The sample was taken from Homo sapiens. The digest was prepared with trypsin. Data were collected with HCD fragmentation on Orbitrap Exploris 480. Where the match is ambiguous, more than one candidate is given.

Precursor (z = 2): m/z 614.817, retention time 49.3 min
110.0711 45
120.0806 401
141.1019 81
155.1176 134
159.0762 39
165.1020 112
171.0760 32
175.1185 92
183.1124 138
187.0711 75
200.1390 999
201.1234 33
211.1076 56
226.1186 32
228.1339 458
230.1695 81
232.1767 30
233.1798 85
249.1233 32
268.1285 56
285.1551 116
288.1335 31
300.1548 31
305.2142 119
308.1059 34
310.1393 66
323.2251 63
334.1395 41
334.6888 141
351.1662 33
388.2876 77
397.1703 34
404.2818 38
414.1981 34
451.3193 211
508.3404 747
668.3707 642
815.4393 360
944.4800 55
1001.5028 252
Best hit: NIGEFC(+57.02)GK(+304.21) (secure, 99%)
Modified residues: carbamidomethylation on C6 and a TMTpro tag on K8 | Molecular formula: C47[13C]7H86N12[15N]2O16S | Species: Homo sapiens | Order not fixed by the main ion series: N1-I2
Peak labels: [(120.08, "imm. F"), (159.08, "GE-CO internal"), (187.07, "GE internal"), (200.14, "a2+"), (211.11, "b2-NH3+"), (228.13, "b2+"), (268.13, "b3-NH3+"), (285.16, "b3+"), (300.15, "IGE internal"), (305.21, "cleaved tag"), (308.11, "FC(+57.02) internal"), (334.14, "GEF internal"), (397.17, "b4-NH3+"), (414.20, "b4+"), (451.32, "y1+"), (508.34, "y2+"), (668.37, "y3+"), (815.44, "y4+"), (944.48, "y5+"), (1001.50, "y6+")]